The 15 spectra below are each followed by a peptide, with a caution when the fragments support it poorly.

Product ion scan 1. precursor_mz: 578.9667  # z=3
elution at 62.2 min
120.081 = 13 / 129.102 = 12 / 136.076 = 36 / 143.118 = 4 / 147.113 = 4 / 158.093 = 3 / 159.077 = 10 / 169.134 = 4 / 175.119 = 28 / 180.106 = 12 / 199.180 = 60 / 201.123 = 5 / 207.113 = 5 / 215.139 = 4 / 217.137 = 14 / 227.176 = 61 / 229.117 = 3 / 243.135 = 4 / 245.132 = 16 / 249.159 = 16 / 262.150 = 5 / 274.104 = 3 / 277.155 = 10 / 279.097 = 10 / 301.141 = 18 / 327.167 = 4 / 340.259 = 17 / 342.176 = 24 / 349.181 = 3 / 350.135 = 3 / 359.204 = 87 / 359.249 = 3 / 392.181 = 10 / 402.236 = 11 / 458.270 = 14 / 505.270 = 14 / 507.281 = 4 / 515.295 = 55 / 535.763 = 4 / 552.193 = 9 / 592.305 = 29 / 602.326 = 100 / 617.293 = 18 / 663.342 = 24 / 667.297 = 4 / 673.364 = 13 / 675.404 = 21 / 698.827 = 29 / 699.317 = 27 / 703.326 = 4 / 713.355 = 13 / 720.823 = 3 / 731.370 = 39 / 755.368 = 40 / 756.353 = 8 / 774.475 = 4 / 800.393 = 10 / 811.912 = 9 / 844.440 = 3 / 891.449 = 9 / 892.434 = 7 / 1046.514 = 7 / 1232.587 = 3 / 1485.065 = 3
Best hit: LLIYDAS(+27.99)SLESGVPSR
Confidence in the match: uncertain
Other candidates: LLIYDASS(+27.99)LESGVPSR [uncertain]
Observed mass: 1733.878 Da
What each peak is (top candidate): {"175.119": "y1", "262.150": "y2", "359.204": "y3", "180.106": "y3++", "458.270": "y4", "515.295": "y5", "602.326": "y6", "731.370": "y7", "1046.514": "y10", "1232.587": "y12", "227.176": "b2", "340.259": "b3", "891.449": "b8", "158.093": "y1-NH3", "342.176": "y3-NH3", "713.355": "y7-H2O", "199.180": "a2", "201.123": "internal SL", "215.139": "internal LE-CO", "243.135": "internal LE", "249.159": "internal IY-CO", "274.104": "internal AS(+27.99)S", "277.155": "internal IY", "279.097": "internal YD", "350.135": "internal YDA", "392.181": "internal IYD", "505.270": "internal LIYD", "136.076": "Imm-Y"}

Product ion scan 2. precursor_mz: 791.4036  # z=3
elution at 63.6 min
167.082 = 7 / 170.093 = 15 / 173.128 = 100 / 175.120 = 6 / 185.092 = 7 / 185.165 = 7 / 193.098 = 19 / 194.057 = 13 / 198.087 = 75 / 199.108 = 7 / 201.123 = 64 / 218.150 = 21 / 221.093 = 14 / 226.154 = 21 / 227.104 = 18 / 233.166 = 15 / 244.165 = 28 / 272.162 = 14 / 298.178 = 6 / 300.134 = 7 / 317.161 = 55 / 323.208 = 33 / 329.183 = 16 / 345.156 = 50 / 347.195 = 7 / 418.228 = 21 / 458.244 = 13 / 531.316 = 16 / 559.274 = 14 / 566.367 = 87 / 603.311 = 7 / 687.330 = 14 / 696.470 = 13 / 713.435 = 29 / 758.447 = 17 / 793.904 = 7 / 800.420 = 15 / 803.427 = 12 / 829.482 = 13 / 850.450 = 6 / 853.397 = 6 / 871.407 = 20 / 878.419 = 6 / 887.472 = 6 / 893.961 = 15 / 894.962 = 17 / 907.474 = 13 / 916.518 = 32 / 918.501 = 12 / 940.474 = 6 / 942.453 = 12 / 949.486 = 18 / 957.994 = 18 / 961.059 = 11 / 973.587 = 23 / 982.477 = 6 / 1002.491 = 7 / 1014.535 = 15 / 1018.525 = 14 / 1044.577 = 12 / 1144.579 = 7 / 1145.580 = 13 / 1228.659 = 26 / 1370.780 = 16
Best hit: (+26.02)-NGFIQSLKDDPSQSANLLAEAK
Confidence in the match: probable
Backbone bonds with an ion: 15 of 21
Observed mass: 2371.189 Da
What each peak is: {"218.150": "y2", "347.195": "y3", "418.228": "y4", "531.316": "y5", "758.447": "y7", "829.482": "y8", "916.518": "y9", "1044.577": "y10", "1228.659": "y12", "793.904": "y15++", "850.450": "y16++", "893.961": "y17++", "957.994": "y18++", "1014.535": "y19++", "198.087": "b2", "345.156": "b3", "458.244": "b4", "1144.579": "b10", "201.123": "y2-NH3", "329.183": "y3-H2O", "949.486": "y18-NH3++", "170.093": "a2", "317.161": "a3", "167.082": "internal PS-H2O", "185.092": "internal PS"}

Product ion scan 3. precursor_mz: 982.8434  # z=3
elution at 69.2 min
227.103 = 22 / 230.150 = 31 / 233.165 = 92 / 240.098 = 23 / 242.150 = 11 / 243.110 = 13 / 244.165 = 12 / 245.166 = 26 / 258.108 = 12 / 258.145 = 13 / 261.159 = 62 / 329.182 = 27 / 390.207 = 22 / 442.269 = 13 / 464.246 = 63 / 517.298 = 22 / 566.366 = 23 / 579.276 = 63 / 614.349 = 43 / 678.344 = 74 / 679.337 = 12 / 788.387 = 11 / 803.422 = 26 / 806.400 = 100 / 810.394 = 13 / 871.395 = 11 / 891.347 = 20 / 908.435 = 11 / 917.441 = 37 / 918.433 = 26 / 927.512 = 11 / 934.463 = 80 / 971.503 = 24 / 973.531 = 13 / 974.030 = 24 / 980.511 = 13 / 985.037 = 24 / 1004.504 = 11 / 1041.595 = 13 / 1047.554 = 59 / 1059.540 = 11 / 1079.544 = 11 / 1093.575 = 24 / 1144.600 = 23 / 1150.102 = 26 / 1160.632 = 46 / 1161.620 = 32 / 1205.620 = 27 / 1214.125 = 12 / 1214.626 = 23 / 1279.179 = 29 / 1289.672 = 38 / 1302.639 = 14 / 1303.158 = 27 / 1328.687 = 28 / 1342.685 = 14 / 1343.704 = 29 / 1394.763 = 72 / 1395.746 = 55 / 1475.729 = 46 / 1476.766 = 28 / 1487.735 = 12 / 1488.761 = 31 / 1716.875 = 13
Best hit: FLEQQNQVLQTK(+14.02)WELLQQVDTSTR
Confidence in the match: favoured
Observed mass: 2945.508 Da
What each peak is: {"464.246": "y4", "579.276": "y5", "678.344": "y6", "806.400": "y7", "934.463": "y8", "1047.554": "y9", "1160.632": "y10", "1289.672": "y11", "1475.729": "y12", "980.511": "y16++", "1279.179": "y21++", "1343.704": "y22++", "261.159": "b2", "390.207": "b3", "788.387": "y7-H2O", "917.441": "y8-NH3", "871.395": "b7-NH3", "233.165": "a2", "240.098": "internal EQ-H2O", "242.150": "internal LQ", "243.110": "internal QN", "244.165": "internal TK(+14.02)", "258.108": "internal EQ", "442.269": "internal VLQT"}

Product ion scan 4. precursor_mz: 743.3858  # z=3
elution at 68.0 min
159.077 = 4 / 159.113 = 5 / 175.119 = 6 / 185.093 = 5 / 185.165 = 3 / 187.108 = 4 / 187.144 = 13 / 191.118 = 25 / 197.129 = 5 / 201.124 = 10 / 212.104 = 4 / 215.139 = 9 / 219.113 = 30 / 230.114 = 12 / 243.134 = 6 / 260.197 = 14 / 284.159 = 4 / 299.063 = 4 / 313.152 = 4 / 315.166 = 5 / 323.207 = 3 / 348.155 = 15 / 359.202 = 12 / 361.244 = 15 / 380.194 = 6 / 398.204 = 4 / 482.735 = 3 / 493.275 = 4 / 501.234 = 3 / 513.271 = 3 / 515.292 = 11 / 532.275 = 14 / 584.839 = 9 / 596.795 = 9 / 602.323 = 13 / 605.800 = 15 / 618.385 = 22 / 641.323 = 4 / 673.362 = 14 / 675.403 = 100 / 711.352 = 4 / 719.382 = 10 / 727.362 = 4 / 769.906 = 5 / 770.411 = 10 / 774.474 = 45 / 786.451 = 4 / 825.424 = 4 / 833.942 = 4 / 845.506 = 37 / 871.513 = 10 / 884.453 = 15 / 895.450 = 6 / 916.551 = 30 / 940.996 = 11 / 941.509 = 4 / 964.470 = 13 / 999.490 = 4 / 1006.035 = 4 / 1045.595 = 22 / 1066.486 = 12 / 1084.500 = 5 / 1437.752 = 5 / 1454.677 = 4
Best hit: unknown
Observed mass: 2227.136 Da

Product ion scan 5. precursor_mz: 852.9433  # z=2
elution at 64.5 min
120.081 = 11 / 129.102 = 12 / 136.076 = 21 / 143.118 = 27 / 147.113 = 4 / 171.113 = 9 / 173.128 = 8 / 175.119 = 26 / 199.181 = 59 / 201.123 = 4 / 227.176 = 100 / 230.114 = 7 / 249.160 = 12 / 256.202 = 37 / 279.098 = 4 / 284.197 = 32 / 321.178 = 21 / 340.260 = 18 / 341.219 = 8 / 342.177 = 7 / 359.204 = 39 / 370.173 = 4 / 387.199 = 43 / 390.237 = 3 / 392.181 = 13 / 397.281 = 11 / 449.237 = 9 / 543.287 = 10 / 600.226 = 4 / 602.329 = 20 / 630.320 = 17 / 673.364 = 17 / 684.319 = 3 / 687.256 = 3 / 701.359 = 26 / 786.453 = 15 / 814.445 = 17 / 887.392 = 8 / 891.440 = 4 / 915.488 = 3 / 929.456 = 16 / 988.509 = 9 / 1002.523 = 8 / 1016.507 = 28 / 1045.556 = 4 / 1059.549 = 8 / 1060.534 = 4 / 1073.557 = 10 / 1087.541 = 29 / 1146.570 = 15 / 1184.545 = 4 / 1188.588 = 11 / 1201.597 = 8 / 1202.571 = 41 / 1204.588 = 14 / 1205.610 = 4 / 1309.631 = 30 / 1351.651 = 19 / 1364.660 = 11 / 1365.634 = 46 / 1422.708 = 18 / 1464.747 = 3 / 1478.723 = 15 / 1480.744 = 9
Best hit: LLIYGASN(+0.98)LEDGVPSR
Confidence in the match: favoured
Observed mass: 1703.872 Da
What each peak is: {"175.119": "y1", "359.204": "y3", "630.320": "y6", "1202.571": "y12", "1365.634": "y13", "1478.723": "y14", "227.176": "b2", "340.260": "b3", "342.177": "y3-NH3", "1184.545": "y12-H2O", "199.181": "a2", "390.237": "internal LIY", "136.076": "Imm-Y"}

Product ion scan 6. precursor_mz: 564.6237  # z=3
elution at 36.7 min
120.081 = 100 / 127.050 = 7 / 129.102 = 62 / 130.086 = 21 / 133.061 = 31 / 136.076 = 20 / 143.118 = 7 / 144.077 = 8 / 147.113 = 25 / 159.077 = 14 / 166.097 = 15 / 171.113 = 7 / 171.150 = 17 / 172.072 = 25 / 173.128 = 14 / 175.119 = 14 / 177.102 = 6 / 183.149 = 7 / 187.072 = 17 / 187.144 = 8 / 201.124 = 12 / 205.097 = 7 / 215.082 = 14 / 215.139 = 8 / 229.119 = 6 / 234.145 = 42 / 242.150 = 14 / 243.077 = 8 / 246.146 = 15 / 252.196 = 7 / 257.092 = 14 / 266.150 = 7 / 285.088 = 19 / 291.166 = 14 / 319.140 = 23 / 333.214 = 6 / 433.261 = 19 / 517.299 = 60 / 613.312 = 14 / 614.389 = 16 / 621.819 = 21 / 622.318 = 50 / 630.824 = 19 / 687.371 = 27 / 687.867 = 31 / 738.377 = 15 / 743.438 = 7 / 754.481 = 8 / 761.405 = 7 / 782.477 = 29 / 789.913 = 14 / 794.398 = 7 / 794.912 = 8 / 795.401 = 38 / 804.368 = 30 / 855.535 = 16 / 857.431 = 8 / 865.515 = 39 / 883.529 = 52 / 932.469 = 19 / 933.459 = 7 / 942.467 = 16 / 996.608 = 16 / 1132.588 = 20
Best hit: NGFIQSLKD(+57.02)DPSVSK
Confidence in the match: outside chance
Other candidates: NGFIQSLKDD(+57.02)PSVSK [outside chance]
Observed mass: 1690.849 Da
What each peak is (top candidate): {"147.113": "y1", "234.145": "y2", "333.214": "y3", "517.299": "y5", "804.368": "y7", "932.469": "y8", "1132.588": "y10", "630.824": "y11++", "687.371": "y12++", "172.072": "b2", "319.140": "b3", "129.102": "y1-H2O", "130.086": "y1-NH3", "621.819": "y11-H2O++", "622.318": "y11-NH3++", "144.077": "a2", "120.081": "Imm-F", "687.867": "y12++ M+1"}

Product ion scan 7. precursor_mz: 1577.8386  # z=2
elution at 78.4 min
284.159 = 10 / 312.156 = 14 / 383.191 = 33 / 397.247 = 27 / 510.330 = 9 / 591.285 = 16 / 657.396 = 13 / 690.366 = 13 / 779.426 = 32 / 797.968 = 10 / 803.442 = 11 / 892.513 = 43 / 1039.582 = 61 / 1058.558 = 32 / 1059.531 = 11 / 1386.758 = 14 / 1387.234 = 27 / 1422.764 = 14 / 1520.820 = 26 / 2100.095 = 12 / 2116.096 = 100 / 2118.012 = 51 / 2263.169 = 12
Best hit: DPVAPSVLLFPPSKEELTTGTATIVC(+57.02)VANK
Confidence in the match: probable
Chemical formula: C141H232N34O45S
Backbone bonds with an ion: 8 of 29
Observed mass: 3153.663 Da
Termini: one end was not made by the enzyme
What each peak is: {"591.285": "y5", "690.366": "y6", "803.442": "y7", "2116.096": "y20", "1058.558": "y20++", "2263.169": "y21", "1386.758": "y26++", "312.156": "b3", "383.191": "b4", "779.426": "b8", "892.513": "b9", "1039.582": "b10", "1059.531": "y10-NH3", "284.159": "a3", "397.247": "internal PSVL", "510.330": "internal PSVLL", "657.396": "internal PSVLLF"}

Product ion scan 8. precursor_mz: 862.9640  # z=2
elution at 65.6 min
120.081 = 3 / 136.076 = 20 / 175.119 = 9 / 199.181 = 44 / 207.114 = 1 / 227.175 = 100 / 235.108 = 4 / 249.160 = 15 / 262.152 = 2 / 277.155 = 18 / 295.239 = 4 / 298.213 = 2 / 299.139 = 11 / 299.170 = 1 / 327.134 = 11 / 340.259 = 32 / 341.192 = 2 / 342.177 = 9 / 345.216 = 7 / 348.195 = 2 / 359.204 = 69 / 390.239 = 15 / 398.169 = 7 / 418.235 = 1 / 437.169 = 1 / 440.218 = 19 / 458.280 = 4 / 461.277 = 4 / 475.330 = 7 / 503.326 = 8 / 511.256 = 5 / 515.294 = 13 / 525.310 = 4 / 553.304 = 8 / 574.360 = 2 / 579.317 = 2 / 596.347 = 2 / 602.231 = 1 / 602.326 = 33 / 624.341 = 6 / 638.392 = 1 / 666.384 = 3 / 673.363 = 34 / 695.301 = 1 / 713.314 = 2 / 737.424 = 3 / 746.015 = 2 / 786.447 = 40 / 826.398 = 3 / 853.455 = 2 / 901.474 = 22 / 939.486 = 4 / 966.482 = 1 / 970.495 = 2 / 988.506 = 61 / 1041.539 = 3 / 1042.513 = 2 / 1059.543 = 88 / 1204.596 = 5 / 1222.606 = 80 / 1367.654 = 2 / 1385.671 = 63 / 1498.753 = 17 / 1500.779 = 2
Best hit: LLIYGASILEDGVPSR plus a sodium ion in place of a proton (+21.982 Da), site not determined
Confidence in the match: probable
Observed mass: 1723.913 Da
What each peak is: {"175.119": "y1", "262.152": "y2", "359.204": "y3", "515.294": "y5", "1222.606": "y12", "1385.671": "y13", "1498.753": "y14", "227.175": "b2", "340.259": "b3", "503.326": "b4", "341.192": "y3-H2O", "342.177": "y3-NH3", "1204.596": "y12-H2O", "1367.654": "y13-H2O", "199.181": "a2", "475.330": "a4", "249.160": "internal IY-CO", "277.155": "internal IY", "390.239": "internal LIY", "136.076": "Imm-Y"}

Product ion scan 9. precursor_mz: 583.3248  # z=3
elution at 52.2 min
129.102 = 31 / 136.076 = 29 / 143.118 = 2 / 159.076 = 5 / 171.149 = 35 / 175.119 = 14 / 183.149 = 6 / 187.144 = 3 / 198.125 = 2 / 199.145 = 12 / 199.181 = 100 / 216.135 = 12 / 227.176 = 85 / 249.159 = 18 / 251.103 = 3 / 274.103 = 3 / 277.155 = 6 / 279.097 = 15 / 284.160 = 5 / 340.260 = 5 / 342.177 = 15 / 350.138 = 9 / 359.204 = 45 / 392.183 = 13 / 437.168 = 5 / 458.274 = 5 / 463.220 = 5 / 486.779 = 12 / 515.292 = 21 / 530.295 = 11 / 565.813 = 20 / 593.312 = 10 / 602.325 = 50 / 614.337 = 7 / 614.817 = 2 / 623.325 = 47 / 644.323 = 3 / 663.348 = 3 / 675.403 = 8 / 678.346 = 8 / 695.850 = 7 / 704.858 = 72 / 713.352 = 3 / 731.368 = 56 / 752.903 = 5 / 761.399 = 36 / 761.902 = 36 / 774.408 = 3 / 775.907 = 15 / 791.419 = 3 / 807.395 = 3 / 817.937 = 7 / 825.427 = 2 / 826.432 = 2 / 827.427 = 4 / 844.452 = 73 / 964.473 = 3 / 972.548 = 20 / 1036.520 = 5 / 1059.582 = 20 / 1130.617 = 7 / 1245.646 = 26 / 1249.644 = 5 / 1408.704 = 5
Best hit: LLIYKAS(+27.99)SLESGVPSR
Confidence in the match: uncertain
Other candidates: LLIYKASS(+27.99)LESGVPSR [uncertain]
Observed mass: 1746.953 Da
What each peak is (top candidate): {"175.119": "y1", "359.204": "y3", "458.274": "y4", "515.292": "y5", "602.325": "y6", "731.368": "y7", "844.452": "y8", "1245.646": "y12", "623.325": "y12++", "1408.704": "y13", "704.858": "y13++", "761.399": "y14++", "817.937": "y15++", "227.176": "b2", "340.260": "b3", "342.177": "y3-NH3", "713.352": "y7-H2O", "827.427": "y8-NH3", "614.817": "y12-NH3++", "695.850": "y13-H2O++", "199.181": "a2", "249.159": "internal IY-CO", "274.103": "internal AS(+27.99)S", "277.155": "internal IY", "284.160": "internal VPS", "136.076": "Imm-Y", "761.902": "y14++ M+1"}

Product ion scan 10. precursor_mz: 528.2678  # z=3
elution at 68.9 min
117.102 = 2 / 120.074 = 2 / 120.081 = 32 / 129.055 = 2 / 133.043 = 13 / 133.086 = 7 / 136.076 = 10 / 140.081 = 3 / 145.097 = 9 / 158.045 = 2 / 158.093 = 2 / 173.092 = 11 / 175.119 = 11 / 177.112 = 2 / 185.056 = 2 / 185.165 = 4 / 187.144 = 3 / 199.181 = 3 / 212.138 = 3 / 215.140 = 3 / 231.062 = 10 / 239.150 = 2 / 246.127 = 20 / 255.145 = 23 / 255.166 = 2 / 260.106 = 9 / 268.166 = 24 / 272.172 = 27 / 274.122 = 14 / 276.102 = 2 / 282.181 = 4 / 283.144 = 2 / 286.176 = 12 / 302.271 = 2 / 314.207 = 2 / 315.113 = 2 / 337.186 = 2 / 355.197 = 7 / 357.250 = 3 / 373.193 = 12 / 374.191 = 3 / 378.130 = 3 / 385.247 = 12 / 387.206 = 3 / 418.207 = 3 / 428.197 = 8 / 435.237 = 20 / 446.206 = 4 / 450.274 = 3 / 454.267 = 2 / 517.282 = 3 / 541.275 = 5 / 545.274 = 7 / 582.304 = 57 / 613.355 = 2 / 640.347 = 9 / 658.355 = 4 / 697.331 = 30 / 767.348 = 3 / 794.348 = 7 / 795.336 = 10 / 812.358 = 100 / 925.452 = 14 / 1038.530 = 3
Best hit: ATLVC(+57.02)LIS(+27.99)DFYPR
Confidence in the match: probable
Chemical formula: C72H111N17O21S
Backbone bonds with an ion: 11 of 12
Observed mass: 1581.782 Da
What each peak is: {"175.119": "y1", "272.172": "y2", "435.237": "y3", "582.304": "y4", "697.331": "y5", "812.358": "y6", "925.452": "y7", "1038.530": "y8", "173.092": "b2", "286.176": "b3", "385.247": "b4", "545.274": "b5", "658.355": "b6", "158.093": "y1-NH3", "255.145": "y2-NH3", "418.207": "y3-NH3", "283.144": "y4-NH3++", "794.348": "y6-H2O", "795.336": "y6-NH3", "268.166": "b3-H2O", "640.347": "b6-H2O", "145.097": "a2", "357.250": "a4", "517.282": "a5", "187.144": "internal TL-CO", "215.140": "internal TL", "231.062": "internal S(+27.99)D", "246.127": "internal C(+57.02)L-CO", "260.106": "internal VC(+57.02)", "274.122": "internal C(+57.02)L", "314.207": "internal TLV", "373.193": "internal LVC(+57.02)", "378.130": "internal S(+27.99)DF", "387.206": "internal C(+57.02)LI", "120.081": "Imm-F", "133.043": "Imm-C(cam)", "136.076": "Imm-Y"}

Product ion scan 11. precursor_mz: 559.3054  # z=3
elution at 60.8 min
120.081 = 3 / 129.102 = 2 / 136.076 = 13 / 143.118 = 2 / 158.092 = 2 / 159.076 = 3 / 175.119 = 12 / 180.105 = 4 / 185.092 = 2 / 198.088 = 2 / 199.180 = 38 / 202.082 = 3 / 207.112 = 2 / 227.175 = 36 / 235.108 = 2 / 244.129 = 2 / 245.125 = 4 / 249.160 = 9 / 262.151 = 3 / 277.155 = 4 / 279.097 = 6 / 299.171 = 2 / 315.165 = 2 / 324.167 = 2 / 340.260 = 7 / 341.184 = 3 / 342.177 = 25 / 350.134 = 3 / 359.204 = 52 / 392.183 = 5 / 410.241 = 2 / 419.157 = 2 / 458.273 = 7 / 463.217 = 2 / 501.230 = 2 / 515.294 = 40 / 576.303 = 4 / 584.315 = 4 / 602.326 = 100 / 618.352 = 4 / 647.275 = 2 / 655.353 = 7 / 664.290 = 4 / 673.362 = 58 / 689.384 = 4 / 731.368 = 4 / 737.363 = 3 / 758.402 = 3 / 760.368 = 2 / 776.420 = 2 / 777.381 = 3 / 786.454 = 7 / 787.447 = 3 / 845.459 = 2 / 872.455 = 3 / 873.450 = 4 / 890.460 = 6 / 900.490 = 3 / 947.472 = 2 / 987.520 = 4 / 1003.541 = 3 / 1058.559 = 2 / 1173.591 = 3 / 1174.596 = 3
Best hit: not identified
Observed mass: 1674.894 Da

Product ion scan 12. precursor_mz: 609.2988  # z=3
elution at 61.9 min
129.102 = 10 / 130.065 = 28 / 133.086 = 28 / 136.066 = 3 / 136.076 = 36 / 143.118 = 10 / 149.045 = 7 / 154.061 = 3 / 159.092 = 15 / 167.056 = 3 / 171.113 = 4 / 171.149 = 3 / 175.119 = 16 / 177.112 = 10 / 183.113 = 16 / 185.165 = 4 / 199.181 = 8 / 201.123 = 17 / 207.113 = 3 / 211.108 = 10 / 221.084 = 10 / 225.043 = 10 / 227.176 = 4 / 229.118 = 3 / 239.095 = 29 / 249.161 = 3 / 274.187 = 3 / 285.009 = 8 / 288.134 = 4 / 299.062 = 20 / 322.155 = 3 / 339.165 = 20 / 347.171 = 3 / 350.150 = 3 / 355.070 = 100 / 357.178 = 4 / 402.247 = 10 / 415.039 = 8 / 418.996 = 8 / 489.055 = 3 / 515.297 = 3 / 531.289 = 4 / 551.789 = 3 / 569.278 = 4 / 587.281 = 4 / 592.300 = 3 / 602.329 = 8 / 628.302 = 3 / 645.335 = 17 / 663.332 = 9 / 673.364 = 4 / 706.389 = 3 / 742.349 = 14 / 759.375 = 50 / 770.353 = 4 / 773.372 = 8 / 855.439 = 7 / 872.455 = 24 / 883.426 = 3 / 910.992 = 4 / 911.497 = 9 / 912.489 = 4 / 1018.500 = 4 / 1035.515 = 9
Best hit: EVQFTWYINNEQVR
Confidence in the match: secure
Chemical formula: C83H120N22O25
Backbone bonds with an ion: 10 of 13
Observed mass: 1824.875 Da
Termini: one end was not made by the enzyme
What each peak is: {"175.119": "y1", "274.187": "y2", "402.247": "y3", "531.289": "y4", "645.335": "y5", "759.375": "y6", "872.455": "y7", "1035.515": "y8", "229.118": "b2", "357.178": "b3", "628.302": "y5-NH3", "742.349": "y6-NH3", "855.439": "y7-NH3", "1018.500": "y8-NH3", "211.108": "b2-H2O", "339.165": "b3-H2O", "587.281": "b5-H2O", "773.372": "b6-H2O", "201.123": "a2", "288.134": "internal TW", "322.155": "internal WY-CO", "350.150": "internal WY", "136.076": "Imm-Y", "159.092": "Imm-W"}

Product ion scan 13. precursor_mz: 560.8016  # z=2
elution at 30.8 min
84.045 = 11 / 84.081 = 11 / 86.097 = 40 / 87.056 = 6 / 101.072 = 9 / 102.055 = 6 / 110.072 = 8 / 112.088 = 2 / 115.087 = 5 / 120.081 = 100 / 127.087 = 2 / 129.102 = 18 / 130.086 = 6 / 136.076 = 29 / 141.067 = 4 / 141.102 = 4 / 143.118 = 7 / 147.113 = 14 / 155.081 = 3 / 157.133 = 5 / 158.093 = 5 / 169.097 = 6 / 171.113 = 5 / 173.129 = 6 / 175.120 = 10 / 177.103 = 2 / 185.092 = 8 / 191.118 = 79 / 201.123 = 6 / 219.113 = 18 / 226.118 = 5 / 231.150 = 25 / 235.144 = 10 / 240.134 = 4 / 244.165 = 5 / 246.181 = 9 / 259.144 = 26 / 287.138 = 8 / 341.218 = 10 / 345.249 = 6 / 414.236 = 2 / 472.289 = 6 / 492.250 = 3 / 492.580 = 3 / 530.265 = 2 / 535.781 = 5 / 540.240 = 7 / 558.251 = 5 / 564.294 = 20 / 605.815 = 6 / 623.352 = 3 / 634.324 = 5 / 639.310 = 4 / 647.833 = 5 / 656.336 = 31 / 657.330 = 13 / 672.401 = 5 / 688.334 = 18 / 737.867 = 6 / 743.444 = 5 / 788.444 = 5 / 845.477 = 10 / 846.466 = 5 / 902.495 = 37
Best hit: AFGGGTE(+57.02)VVVK
Confidence in the match: favoured
Observed mass: 1119.589 Da
What each peak is: {"147.113": "y1", "246.181": "y2", "345.249": "y3", "788.444": "y7", "845.477": "y8", "902.495": "y9", "219.113": "b2", "129.102": "y1-H2O", "130.086": "y1-NH3", "414.236": "y8-H2O++", "191.118": "a2", "84.081": "Imm-K-NH3", "120.081": "Imm-F"}

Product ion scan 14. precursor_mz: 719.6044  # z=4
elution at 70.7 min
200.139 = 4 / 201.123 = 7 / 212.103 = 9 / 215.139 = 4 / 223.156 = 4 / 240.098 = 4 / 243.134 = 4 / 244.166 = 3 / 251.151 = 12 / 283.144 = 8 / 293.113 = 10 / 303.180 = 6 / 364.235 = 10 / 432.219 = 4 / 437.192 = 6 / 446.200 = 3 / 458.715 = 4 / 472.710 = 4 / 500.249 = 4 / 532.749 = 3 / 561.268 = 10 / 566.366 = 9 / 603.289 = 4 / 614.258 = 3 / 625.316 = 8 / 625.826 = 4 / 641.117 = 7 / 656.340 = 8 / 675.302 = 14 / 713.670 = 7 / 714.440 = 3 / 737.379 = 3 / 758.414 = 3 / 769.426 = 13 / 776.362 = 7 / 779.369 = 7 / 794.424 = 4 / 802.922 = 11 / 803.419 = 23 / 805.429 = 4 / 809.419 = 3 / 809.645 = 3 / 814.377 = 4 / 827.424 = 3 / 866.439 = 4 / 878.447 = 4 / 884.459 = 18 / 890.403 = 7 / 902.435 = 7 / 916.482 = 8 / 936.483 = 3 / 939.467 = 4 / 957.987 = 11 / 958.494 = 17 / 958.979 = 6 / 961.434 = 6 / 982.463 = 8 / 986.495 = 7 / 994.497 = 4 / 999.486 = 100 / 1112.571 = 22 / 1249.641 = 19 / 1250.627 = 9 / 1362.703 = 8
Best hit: FN(+0.98)KEQQNAFYEILHLPNLNEEQR
Confidence in the match: uncertain
Other candidates: FNKEQQ(+0.98)NAFYEILHLPNLNEEQR [outside chance]; FNKEQ(+0.98)QNAFYEILHLPNLNEEQR [outside chance]
Observed mass: 2874.388 Da
What each peak is (top candidate): {"303.180": "y2", "432.219": "y3", "561.268": "y4", "675.302": "y5", "902.435": "y7", "999.486": "y8", "500.249": "y8++", "1112.571": "y9", "1249.641": "y10", "625.316": "y10++", "1362.703": "y11", "802.922": "y13++", "884.459": "y14++", "957.987": "y15++", "776.362": "b6", "890.403": "b7", "961.434": "b8", "982.463": "y8-NH3", "794.424": "y13-NH3++", "437.192": "b7-NH3++", "472.710": "b8-NH3++", "212.103": "internal PN", "215.139": "internal EI-CO", "223.156": "internal LH-CO", "243.134": "internal EI", "251.151": "internal LH", "293.113": "internal YE", "364.235": "internal ILH", "958.494": "y15++ M+1"}

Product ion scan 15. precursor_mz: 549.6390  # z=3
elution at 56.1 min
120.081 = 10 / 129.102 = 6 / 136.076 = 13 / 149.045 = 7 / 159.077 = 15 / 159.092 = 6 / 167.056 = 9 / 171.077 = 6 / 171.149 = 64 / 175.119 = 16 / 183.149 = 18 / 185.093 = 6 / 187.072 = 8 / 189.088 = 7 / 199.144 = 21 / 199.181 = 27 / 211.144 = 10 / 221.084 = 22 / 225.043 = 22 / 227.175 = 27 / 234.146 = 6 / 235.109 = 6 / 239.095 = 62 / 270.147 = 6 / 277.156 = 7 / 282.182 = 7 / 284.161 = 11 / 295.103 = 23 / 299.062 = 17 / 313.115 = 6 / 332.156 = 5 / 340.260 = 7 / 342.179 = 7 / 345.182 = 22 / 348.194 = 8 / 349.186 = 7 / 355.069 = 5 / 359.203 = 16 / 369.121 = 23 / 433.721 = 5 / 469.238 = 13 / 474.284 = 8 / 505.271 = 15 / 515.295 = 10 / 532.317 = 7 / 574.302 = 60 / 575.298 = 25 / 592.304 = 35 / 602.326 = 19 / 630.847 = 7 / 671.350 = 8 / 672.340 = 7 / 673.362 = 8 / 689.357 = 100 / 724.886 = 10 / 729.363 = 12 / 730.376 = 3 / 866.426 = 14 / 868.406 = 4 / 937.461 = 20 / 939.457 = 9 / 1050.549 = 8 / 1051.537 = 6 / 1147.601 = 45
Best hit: VVSTLPITHQD(-18.01)WLR
Confidence in the match: favoured
Other candidates: VVSTLPIT(-18.01)HQDWLR [outside chance]
Observed mass: 1645.895 Da
What each peak is (top candidate): {"175.119": "y1", "474.284": "y3", "937.461": "y7", "469.238": "y7++", "1050.549": "y8", "1147.601": "y9", "574.302": "y9++", "630.847": "y10++", "724.886": "y12++", "199.144": "b2", "671.350": "b12-H2O++", "171.149": "a2", "159.092": "Imm-W"}

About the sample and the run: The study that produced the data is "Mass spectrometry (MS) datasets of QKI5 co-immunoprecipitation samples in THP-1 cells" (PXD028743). The analysed material came from Homo sapiens. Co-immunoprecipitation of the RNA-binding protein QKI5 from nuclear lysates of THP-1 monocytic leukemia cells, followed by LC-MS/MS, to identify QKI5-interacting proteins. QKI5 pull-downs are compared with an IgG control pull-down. Sample conditions: strain: THP-1; material: nuclear lysate; treatment: IgG control immunoprecipitation. Proteins were digested with trypsin. Note that the data were acquired on Q Exactive with HCD fragmentation.